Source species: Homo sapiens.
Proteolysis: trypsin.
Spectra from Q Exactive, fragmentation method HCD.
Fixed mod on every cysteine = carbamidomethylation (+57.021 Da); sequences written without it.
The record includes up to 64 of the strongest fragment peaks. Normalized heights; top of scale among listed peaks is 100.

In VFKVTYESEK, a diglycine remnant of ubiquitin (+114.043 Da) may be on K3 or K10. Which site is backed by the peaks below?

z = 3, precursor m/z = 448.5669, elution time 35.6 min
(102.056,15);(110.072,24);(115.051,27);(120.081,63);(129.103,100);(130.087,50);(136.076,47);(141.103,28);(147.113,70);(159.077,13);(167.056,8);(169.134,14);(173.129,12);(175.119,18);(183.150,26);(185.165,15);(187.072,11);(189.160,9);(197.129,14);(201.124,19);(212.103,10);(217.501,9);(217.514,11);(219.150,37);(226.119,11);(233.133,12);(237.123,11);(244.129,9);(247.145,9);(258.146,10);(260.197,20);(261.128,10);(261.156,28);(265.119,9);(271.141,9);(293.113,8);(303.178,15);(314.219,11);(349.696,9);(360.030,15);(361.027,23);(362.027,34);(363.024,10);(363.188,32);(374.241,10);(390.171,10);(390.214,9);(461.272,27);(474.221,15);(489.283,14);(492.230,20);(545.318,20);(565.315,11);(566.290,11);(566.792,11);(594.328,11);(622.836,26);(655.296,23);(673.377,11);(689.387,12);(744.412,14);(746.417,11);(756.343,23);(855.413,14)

Compatible with y1 at 147.113, y3 at 363.188 and y5 at 655.296: K3. Not compatible: K10. K3 carries the modification: VFK(gg)VTYESEK.

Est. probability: 99%
Assigned peaks: 102.056 imm(E) | 120.081 imm(F) | 129.103 y1-H2O | 130.087 y1-NH3 | 136.076 imm(Y) | 147.113 y1 | 219.150 a2 | 247.145 b2 | 258.146 y2-H2O | 363.188 y3 | 474.221 y4-H2O | 489.283 b3 | 492.230 y4 | 655.296 y5 | 756.343 y6 | 855.413 y7